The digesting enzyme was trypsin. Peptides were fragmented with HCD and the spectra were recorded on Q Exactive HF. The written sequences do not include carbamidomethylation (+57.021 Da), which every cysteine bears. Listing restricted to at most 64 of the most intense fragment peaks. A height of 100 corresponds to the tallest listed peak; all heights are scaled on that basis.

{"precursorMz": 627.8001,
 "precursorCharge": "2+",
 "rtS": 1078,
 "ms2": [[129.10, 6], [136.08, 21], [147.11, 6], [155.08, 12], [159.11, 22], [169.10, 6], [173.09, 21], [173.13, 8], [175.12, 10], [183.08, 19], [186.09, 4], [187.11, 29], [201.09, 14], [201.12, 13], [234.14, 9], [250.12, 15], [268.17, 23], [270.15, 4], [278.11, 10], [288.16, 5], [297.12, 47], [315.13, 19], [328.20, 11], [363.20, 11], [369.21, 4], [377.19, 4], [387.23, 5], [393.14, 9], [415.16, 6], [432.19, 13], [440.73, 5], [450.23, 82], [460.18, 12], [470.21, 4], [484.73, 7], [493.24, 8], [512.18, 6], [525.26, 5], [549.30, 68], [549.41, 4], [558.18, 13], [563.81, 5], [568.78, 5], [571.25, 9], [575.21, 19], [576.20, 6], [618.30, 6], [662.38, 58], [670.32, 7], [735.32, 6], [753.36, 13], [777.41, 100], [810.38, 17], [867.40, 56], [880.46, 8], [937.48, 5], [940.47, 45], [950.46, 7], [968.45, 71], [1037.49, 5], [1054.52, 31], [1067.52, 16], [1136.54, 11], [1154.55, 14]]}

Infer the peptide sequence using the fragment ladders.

From precursor m/z 627.8001 and charge 2+, the neutral mass comes to 1253.586 Da.

y series, C-terminal residue first, counted from water plus a proton (19.018):
y1 175.12: +156.10 = R
y3 363.20: +188.08 = a gap that may be G + M, or S + T (this step gives no order)
y4 450.23: +87.03 = S
y5 549.30: +99.07 = V
y6 662.38: +113.08 = L/I
y7 777.41: +115.03 = D
y8 940.47: +163.06 = Y
y9 1054.52: +114.05 = N
The whole peptide (MH+) lies 200.07 above the last y ion, matching a gap that may be A + E (this step gives no order)

With a proton (1.007) as the starting point, the b ladder from the N-terminus reads:
b2 201.09: +200.08 = a gap that may be A + E (this step gives no order)
b3 315.13: +114.04 = N

Result: <gap 200.08>NYDLVS<gap 188.08>R, incomplete where a mass is shown. Leu and Ile weigh the same, so both are written L.

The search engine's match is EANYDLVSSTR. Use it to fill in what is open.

Gap 200.08 -> EA (200.080)
Gap 188.08 -> ST (188.080)
The peptide's calculated mass is 1253.589 Da.

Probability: 0.99
Matched peaks: 136.08 is imm. Y | 173.09 is a2 | 175.12 is y1 | 183.08 is b2-H2O | 186.09 is internal AN | 201.09 is b2 | 250.12 is internal NY-CO | 278.11 is internal NY | 297.12 is b3-H2O | 315.13 is b3 | 363.20 is y3 | 393.14 is internal NYD | 450.23 is y4 | 460.18 is b4-H2O | 549.30 is y5 | 575.21 is b5-H2O | 662.38 is y6 | 777.41 is y7 | 940.47 is y8 | 1037.49 is y9-NH3 | 1054.52 is y9
Another precursor seems to contribute: VSVTGGPYCVSK (2+, m/z 627.31): 147.11 is y1 | 187.11 is b2 | 234.14 is y2 | 387.23 is b4 | 493.24 is y4 | 753.36 is y6 | 810.38 is y7 | 867.40 is y8 | 968.45 is y9 | 1067.52 is y10 | 1154.55 is y11